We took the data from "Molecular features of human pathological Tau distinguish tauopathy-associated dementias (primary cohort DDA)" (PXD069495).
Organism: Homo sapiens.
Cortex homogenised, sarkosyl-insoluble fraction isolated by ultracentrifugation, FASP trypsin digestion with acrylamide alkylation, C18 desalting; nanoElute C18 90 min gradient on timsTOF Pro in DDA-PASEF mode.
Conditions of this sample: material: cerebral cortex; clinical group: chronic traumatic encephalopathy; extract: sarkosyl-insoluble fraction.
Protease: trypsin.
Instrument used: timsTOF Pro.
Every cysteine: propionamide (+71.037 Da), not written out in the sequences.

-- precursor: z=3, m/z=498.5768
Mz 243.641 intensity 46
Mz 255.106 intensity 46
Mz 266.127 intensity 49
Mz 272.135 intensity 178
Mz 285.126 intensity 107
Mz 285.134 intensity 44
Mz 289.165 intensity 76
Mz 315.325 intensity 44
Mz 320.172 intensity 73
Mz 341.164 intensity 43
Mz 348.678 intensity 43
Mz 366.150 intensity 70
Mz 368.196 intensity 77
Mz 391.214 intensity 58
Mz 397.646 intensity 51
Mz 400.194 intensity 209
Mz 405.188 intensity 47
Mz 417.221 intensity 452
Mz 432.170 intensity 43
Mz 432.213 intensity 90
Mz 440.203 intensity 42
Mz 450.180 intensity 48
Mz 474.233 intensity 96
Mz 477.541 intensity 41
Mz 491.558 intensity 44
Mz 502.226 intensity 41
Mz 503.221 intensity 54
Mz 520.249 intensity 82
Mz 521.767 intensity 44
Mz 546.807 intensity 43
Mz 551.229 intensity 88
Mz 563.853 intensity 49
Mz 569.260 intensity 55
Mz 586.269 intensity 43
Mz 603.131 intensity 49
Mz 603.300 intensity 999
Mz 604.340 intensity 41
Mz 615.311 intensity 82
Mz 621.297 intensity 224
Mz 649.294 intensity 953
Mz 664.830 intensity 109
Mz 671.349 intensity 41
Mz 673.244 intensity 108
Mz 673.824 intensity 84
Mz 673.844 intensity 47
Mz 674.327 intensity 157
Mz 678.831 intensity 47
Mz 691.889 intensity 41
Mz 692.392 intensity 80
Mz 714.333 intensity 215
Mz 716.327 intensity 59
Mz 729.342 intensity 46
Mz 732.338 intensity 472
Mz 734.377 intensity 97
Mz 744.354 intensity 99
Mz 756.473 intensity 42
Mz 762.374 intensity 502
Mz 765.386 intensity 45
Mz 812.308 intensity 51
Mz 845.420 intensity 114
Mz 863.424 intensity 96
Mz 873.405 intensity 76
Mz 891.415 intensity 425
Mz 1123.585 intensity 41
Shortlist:
* FSREELEWQNR	99%
PTMs: none | Elemental formula: C65H96N20O21 | Theoretical neutral mass: 1492.7059 Da | Precursor mass error: +1.8 ppm | Matched intensity: 70% | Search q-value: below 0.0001
What each peak is: 289.165 (y2) | 417.221 (y3) | 603.300 (y4) | 732.338 (y5) | 845.420 (y6) | 673.824 (y10 2+) | 391.214 (b3) | 520.249 (b4) | 649.294 (b5) | 762.374 (b6) | 891.415 (b7) | 272.135 (y2-NH3) | 400.194 (y3-NH3) | 586.269 (y4-NH3) | 714.333 (y5-H2O) | 621.297 (y9-H2O 2+) | 664.830 (y10-H2O 2+) | 503.221 (b4-NH3) | 744.354 (b6-H2O) | 873.405 (b7-H2O) | 734.377 (a6) | 863.424 (a7) | 502.226 (SREE internal)